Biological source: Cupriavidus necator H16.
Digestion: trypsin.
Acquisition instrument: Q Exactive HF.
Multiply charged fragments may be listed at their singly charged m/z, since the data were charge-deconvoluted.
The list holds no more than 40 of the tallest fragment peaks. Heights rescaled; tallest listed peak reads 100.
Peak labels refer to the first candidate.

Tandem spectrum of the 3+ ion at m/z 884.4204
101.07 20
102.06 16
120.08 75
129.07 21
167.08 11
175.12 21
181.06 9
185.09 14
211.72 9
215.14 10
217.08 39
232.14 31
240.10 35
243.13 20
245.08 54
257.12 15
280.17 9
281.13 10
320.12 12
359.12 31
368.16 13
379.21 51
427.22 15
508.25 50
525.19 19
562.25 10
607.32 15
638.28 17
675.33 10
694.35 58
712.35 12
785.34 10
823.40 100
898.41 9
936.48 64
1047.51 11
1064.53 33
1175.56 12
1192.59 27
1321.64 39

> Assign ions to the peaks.
101.07	immonium Q
102.06	immonium E
120.08	immonium F
167.08	int PS-H2O
175.12	y1
185.09	int PS
215.14	int IE-CO
217.08	a2
232.14	y2
243.13	int IE
245.08	b2
257.12	int QQ
320.12	int GDF
359.12	b3
379.21	y3
508.25	y4
525.19	b5-H2O
607.32	y5
638.28	b6-H2O
694.35	y6
785.34	b7
823.40	y7
898.41	b8
936.48	y8
1047.51	y9-NH3
1064.53	y9
1175.56	y10-NH3
1192.59	y10
1321.64	y11

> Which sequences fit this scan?
  DENPSIELGDFIEQQIESVEFGR - 99%

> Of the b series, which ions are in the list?
b2, b3, b7 and b8.